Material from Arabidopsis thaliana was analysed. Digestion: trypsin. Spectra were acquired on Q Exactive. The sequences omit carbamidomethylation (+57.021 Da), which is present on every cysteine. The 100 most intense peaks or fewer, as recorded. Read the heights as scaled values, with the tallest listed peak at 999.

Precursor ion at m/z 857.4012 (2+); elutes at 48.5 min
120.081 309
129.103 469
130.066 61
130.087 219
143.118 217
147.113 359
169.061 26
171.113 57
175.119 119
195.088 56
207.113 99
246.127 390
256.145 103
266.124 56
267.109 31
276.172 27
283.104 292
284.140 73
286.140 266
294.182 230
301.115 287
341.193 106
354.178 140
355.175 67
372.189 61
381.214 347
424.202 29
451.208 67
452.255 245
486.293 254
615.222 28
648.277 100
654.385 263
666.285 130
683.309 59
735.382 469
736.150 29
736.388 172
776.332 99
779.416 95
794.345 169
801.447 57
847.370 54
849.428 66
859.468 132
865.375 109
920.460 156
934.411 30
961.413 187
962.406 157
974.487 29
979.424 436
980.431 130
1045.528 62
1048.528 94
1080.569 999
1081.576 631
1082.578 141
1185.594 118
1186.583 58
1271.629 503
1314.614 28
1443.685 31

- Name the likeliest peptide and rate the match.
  {"EGNVEHQANPWASFK": "very high"}

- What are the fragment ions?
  [(120.081, "Imm-F"), (129.103, "y1-H2O"), (130.087, "y1-NH3"), (147.113, "y1"), (169.061, "b2-H2O"), (256.145, "internal-PW-CO"), (266.124, "internal-HQ"), (267.109, "internal-EH"), (276.172, "y2-H2O"), (283.104, "b3-H2O"), (284.140, "internal-PW"), (294.182, "y2"), (301.115, "b3"), (355.175, "internal-PWA"), (381.214, "y3"), (451.208, "internal-HQAN"), (452.255, "y4"), (648.277, "b6-H2O"), (666.285, "b6"), (735.382, "y6"), (736.388, "y6 isotope"), (776.332, "b7-H2O"), (794.345, "b7"), (847.370, "b8-H2O"), (849.428, "y7"), (865.375, "b8"), (920.460, "y8"), (961.413, "b9-H2O"), (979.424, "b9"), (980.431, "b9 isotope"), (1048.528, "y9"), (1185.594, "y10"), (1314.614, "y11")]

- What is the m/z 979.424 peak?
  m/z 979.424 represents b9, namely the first 9 residues (EGNVEHQAN), charge 1+.

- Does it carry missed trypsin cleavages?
  None present.

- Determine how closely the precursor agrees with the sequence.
  Theory gives m/z 857.4026; the error is then -1.7 ppm.

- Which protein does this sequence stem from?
  Tetratricopeptide repeat (TPR)-like superfamily protein (TRAPPC8, F4KCR0), residues 233 to 247; the same sequence is also encoded elsewhere (other genes: 4).